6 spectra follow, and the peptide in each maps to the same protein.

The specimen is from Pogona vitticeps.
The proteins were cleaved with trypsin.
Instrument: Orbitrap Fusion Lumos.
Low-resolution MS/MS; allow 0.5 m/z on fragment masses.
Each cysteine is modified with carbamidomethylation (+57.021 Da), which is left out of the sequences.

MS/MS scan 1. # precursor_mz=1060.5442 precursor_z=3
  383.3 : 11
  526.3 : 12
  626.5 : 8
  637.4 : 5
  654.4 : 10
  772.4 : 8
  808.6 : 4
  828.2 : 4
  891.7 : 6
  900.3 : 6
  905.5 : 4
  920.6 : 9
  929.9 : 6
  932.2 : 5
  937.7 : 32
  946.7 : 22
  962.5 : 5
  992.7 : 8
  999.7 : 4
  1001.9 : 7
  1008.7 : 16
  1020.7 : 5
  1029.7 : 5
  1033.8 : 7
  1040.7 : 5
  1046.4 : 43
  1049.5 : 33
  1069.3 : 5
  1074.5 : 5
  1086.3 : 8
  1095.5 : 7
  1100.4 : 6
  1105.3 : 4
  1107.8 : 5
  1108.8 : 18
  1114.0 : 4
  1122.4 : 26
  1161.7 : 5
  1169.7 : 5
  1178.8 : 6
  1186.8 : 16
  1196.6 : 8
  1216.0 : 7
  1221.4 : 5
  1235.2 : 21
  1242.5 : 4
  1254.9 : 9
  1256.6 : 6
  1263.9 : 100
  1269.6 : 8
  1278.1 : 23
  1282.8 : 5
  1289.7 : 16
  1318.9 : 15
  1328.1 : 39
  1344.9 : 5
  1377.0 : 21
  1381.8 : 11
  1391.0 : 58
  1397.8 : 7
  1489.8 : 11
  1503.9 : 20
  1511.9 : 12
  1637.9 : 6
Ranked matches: {"LAGQRQPGPGAQQPRQQGQTSAPQSPQPQR": "99%"}
Ion assignments: 383.3 [y3-NH3], 526.3 [b5], 626.5 [a6], 637.4 [b6-NH3], 654.4 [b6], 808.6 [b8], 900.3 [b17++], 905.5 [b9], 920.6 [y8-NH3], 937.7 [y8], 962.5 [b10], 992.7 [b19++], 1008.7 [y9], 1033.8 [b11], 1095.5 [y10], 1122.4 [b22++], 1161.7 [b12], 1186.8 [y22++], 1196.6 [y11], 1254.9 [y24-H2O++], 1263.9 [y24++], 1278.1 [b25++], 1289.7 [b13], 1318.9 [y25-H2O++], 1328.1 [y25++], 1381.8 [y13], 1391.0 [b27++], 1637.9 [y15]

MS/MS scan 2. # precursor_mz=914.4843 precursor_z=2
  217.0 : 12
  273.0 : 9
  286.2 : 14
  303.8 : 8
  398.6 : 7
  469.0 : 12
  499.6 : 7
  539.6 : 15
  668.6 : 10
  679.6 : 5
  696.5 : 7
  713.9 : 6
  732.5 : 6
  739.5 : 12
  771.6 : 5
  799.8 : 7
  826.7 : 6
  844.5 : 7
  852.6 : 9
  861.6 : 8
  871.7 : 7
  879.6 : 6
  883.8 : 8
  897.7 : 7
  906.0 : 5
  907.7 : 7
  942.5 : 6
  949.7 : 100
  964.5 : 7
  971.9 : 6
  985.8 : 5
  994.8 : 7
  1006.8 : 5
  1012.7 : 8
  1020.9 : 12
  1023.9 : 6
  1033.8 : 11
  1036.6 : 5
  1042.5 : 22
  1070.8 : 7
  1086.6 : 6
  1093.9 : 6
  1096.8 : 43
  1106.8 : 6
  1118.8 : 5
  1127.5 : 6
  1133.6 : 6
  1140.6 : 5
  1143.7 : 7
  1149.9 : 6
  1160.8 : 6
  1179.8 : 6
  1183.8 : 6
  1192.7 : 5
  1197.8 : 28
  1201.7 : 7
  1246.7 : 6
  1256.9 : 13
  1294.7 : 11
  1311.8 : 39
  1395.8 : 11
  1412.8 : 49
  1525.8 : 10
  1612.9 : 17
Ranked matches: {"SQSLTNTFPLAEAPVPR": "99%"}
Ion assignments: 286.2 [b3-NH3], 539.6 [y5], 668.6 [y6], 732.5 [b7], 739.5 [y7], 852.6 [y8], 861.6 [b8-H2O], 879.6 [b8], 949.7 [y9], 1096.8 [y10], 1143.7 [b11-NH3], 1160.8 [b11], 1179.8 [y11-H2O], 1197.8 [y11], 1294.7 [y12-NH3], 1311.8 [y12], 1395.8 [y13-NH3], 1412.8 [y13], 1525.8 [y14], 1612.9 [y15]

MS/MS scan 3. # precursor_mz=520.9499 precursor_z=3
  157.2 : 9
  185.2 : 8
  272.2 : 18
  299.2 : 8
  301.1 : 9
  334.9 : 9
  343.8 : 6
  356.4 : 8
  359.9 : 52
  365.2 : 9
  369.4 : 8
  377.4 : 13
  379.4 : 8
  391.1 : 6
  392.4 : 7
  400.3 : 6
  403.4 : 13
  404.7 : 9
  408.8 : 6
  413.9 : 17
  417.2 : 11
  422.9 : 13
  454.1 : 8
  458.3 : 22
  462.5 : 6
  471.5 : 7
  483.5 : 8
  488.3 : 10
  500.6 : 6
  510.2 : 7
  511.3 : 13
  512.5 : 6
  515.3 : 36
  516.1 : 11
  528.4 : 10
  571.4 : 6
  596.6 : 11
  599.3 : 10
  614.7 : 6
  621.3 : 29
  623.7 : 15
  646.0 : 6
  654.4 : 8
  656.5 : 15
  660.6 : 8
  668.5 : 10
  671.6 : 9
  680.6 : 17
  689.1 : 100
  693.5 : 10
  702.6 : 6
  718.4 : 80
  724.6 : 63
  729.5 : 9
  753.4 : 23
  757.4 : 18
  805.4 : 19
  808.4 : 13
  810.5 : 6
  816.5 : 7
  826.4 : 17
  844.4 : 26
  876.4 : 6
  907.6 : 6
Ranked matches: {"LAGQRQPGPGAQQPR": "99%"}
Ion assignments: 157.2 [a2 or y1-H2O], 185.2 [b2], 272.2 [y2], 377.4 [y7++], 400.3 [y3], 404.7 [b8++], 483.5 [y14+++], 511.3 [y4-NH3], 515.3 [precursor-H2O+++], 528.4 [y4], 596.6 [y11++], 599.3 [y5], 654.4 [b6], 656.5 [y6], 660.6 [y12++], 689.1 [y13++], 724.6 [y14++], 753.4 [y7], 808.4 [b8], 810.5 [y8], 907.6 [y9]

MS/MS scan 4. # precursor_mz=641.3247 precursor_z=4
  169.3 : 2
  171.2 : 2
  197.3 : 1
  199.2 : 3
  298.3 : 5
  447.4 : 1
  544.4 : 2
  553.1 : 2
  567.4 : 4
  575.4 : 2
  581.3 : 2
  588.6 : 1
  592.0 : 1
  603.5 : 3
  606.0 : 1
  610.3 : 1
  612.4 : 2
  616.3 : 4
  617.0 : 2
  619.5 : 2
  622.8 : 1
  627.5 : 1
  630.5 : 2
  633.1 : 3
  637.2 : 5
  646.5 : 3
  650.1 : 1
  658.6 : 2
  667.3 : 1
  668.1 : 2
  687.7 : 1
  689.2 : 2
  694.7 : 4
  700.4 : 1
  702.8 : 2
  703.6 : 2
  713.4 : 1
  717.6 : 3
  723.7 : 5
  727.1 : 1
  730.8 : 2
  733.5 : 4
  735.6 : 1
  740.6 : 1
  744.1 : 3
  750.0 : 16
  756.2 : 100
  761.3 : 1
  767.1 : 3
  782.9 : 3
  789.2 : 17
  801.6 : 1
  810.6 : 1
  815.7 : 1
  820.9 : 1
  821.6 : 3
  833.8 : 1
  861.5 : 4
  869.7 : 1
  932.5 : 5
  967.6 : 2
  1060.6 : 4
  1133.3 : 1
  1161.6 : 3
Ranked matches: {"TPVPSPVRSASGQHTQAQSAQSGQR": "99%"}
Ion assignments: 199.2 [b2], 298.3 [b3], 575.4 [y5], 633.1 [b13++], 646.5 [y6], 733.5 [y7], 750.0 [y22-H2O+++], 756.2 [y22+++], 789.2 [y23+++], 821.6 [y16++], 861.5 [y8], 932.5 [y9], 1060.6 [y10], 1161.6 [y11]

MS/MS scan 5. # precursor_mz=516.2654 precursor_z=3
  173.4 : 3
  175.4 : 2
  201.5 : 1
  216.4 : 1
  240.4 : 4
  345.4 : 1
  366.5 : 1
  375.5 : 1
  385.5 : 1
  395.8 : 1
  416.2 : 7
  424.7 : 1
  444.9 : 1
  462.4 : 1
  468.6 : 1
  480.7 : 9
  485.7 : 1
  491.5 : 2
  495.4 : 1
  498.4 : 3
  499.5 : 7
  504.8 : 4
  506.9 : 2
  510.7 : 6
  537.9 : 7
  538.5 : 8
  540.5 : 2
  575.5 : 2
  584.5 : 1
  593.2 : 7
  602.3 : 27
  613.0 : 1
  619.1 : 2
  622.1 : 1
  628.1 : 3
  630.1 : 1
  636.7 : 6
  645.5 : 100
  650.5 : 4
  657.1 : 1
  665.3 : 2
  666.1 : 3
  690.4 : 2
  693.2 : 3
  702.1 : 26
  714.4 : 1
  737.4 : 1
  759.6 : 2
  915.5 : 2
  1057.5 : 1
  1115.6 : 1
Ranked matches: {"GSLSQDEVRAESIR": "99%"}
Ion assignments: 416.2 [y7++], 480.7 [y8++], 537.9 [y9++], 602.3 [y10++], 645.5 [y11++], 702.1 [y12++]

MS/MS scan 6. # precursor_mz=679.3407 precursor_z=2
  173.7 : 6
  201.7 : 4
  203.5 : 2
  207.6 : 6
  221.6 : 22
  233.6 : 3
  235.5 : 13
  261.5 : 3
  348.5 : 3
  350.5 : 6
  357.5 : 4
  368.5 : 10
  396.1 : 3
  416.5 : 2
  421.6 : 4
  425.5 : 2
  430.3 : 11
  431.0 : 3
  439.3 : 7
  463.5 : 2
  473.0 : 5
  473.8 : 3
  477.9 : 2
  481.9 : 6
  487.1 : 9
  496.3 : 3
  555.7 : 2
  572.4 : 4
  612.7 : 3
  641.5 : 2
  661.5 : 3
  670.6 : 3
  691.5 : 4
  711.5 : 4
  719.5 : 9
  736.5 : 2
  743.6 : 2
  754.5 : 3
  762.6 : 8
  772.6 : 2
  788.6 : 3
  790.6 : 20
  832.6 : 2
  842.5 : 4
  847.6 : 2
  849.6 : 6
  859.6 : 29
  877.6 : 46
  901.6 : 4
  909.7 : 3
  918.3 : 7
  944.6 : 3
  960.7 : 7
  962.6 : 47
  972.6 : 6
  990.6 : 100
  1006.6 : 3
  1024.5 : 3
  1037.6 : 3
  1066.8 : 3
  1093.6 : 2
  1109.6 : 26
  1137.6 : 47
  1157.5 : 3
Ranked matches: {"SLRQSFASLFSD": "99%"}
Ion assignments: 487.1 [b9-H2O++], 572.4 [b5], 670.6 [precursor-H2O++], 691.5 [a6], 719.5 [b6], 772.6 [b7-H2O], 790.6 [b7], 849.6 [a8], 859.6 [b8-H2O], 877.6 [b8], 962.6 [a9], 972.6 [b9-H2O], 990.6 [b9], 1137.6 [b10]

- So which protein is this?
  Synapsin-1 (SYN1, A0A6J0TY68).

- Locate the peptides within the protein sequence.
  TPVPSPVRSASGQHTQAQSAQSGQR (423-447), LAGQRQPGPGAQQPR (518-532), LAGQRQPGPGAQQPRQQGQTSAPQSPQPQR (518-547), SQSLTNTFPLAEAPVPR (688-704), GSLSQDEVRAESIR (705-718), SLRQSFASLFSD (719-730).

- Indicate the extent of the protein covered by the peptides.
  13% of the protein: 98 of 730 residues.